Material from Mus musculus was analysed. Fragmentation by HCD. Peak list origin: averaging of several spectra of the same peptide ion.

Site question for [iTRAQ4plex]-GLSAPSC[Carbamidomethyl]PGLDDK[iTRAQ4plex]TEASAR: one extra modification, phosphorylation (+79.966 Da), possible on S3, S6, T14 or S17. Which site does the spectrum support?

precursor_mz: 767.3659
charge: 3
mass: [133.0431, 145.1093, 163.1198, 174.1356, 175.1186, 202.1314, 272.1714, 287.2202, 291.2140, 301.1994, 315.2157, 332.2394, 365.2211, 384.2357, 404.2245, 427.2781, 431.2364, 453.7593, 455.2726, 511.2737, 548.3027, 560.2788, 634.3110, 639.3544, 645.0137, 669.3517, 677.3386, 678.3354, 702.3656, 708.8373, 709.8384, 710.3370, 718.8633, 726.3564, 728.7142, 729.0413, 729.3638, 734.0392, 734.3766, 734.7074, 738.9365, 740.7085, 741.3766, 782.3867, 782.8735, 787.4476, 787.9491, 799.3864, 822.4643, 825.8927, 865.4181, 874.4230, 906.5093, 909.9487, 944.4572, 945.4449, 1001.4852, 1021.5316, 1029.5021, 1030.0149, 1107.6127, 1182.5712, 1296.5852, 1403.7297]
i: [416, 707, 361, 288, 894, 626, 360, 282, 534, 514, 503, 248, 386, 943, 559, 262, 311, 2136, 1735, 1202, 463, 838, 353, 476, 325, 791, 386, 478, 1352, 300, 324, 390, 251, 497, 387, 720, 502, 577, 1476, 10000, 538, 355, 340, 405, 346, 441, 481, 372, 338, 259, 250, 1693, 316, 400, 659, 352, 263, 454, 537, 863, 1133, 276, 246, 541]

With the modification at S3, the peptide reads [iTRAQ4plex]-GLS[Phospho]APSC[Carbamidomethyl]PGLDDK[iTRAQ4plex]TEASAR. ion(s): y14++ at 825.8927, y15++ at 874.4230 and y16++ at 909.9487 | fits: S3 | does not fit: S6. The observation of y7++ at 453.7593, y12++ at 702.3656 and y15++ at 874.4230 is consistent with S3 and inconsistent with T14. The site that agrees with y7++ at 453.7593, y12++ at 702.3656 and y15++ at 874.4230 is S3 and not S17.

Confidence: confident, 99%
Explained peaks:
ion	m/z
imm C(cam)	133.0431
tag ion	145.1093
a1	174.1356
y1	175.1186
b1	202.1314
a2	287.2202
b2	315.2157
b3-H3PO4	384.2357
y4	404.2245
y7++	453.7593
b4-H3PO4	455.2726
y8++	511.2737
y9-NH3++	560.2788
y6	634.3110
b6-H3PO4	639.3544
y12++	702.3656
prec-H3PO4+++	734.7074
y13++	782.3867
b7-H3PO4	799.3864
y14++	825.8927
y15-H2O++	865.4181
y15++	874.4230
y7	906.5093
y16++	909.9487
y17-H3PO4++	944.4572
y8	1021.5316
b12-H3PO4	1296.5852
y12	1403.7297